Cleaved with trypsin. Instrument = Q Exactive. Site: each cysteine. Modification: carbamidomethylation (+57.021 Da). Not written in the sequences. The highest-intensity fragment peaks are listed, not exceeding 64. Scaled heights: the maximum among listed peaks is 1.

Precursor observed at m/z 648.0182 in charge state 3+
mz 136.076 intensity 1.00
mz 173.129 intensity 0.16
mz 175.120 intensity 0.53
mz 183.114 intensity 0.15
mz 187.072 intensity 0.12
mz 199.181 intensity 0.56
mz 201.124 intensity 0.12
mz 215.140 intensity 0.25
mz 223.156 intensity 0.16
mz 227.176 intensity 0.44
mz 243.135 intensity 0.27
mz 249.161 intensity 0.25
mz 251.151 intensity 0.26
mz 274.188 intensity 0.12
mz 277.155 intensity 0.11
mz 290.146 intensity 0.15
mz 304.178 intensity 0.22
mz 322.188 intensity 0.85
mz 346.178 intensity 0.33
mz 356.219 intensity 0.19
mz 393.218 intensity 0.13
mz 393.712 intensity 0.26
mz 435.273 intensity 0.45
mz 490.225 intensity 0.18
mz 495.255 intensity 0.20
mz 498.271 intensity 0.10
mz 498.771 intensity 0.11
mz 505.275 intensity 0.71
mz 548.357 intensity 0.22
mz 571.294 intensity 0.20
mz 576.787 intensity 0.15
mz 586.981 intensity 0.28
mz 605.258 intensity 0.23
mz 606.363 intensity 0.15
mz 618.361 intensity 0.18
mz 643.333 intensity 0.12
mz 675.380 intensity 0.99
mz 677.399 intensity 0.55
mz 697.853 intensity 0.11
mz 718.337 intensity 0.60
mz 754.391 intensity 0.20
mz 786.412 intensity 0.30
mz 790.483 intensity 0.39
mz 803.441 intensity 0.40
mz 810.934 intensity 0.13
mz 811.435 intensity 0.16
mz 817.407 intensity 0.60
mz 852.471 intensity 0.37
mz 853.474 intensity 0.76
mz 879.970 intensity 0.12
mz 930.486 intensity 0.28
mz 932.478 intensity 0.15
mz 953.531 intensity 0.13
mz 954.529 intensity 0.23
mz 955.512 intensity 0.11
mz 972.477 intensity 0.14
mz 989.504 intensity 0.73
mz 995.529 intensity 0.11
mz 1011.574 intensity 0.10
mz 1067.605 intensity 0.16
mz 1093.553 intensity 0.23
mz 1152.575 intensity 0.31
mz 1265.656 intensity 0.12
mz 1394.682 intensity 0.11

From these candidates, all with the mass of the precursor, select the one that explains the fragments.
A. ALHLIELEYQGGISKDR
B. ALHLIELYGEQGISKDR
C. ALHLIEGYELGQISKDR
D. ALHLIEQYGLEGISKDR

(B)
Counting the matched b and y ions gives 17 for A, 21 for B, 14 for C and 14 for D.

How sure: 99%
Assigned peaks:
immonium Y	136.076
int IS-CO	173.129
y1	175.120
int IS-H2O	183.114
int GE	187.072
int LI-CO	199.181
int IS	201.124
int IE-CO	215.140
int LH-CO	223.156
int LI	227.176
int IE	243.135
int LY-CO	249.161
int LH	251.151
int LY	277.155
y2	290.146
b3-H2O	304.178
b3	322.188
int LIE	356.219
y7-H2O++	393.218
y7-NH3++	393.712
b4	435.273
y9++	495.255
y4	505.275
b5	548.357
y10++	576.787
y5	618.361
y6	675.380
b6	677.399
y12++	697.853
y13++	754.391
y7-NH3	786.412
b7	790.483
y7	803.441
y14++	810.934
y14++ M+1	811.435
y8	932.478
y9-NH3	972.477
y9	989.504
y10	1152.575
y11	1265.656
y12	1394.682